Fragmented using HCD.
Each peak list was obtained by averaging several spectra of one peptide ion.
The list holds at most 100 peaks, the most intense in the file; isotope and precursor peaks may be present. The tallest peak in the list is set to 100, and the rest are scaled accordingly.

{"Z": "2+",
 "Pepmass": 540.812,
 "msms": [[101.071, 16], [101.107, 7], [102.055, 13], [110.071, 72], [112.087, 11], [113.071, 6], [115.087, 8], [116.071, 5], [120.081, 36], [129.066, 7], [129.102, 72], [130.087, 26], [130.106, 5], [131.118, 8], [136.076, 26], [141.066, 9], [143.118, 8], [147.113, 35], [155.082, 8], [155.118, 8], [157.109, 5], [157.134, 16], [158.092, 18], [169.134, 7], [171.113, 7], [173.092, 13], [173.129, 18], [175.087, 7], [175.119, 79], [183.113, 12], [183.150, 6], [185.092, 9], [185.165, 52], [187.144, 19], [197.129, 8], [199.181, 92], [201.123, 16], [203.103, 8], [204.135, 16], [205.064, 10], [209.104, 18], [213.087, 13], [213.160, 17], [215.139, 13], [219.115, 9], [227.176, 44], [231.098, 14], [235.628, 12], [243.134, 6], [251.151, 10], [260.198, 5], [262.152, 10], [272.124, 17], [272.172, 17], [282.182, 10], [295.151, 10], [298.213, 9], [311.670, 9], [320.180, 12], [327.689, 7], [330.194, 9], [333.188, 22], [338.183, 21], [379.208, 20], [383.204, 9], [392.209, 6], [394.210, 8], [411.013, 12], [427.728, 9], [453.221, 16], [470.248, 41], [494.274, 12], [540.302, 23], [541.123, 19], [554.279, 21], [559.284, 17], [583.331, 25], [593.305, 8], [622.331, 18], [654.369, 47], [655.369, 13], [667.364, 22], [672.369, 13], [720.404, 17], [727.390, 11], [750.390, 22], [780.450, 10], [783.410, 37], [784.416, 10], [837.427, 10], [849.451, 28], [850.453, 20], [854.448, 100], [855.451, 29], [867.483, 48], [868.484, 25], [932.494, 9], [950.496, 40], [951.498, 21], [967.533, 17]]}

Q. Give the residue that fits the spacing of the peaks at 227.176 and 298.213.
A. The gap amounts to 71.037; the matching residue is alanine (A) at residue mass 71.037.

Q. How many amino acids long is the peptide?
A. Peptide length = 10 residues.

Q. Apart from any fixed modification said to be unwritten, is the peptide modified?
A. None to report.

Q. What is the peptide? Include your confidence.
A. LLAEALHASR
Probability correct: 0.99
Also possible: none

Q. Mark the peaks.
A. 854.448 (y8); 199.181 (a2); 175.119 (y1); 110.071 (imm H); 654.369 (y6); 227.176 (b2); 470.248 (y4); 783.410 (y7); 855.451 (y8 iso1); 583.331 (y5); 333.188 (y3); 158.092 (y1-NH3); 967.533 (y9); 272.124 (internal AEA); 453.221 (y4-NH3); 102.055 (imm E); 655.369 (y6 iso1); 112.087 (imm R-NH3); 262.152 (y2); 837.427 (y8-NH3); 784.416 (y7 iso1); 298.213 (b3); 427.728 (y8++); 383.204 (y7-H2O++); 327.689 (y6++); 392.209 (y7++); 157.109 (y1-H2O)

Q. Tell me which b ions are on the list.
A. b2 and b3.

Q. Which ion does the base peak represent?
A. Ion y8 is the peak at m/z 854.448: the last 8 residues (AEALHASR), charge 1+.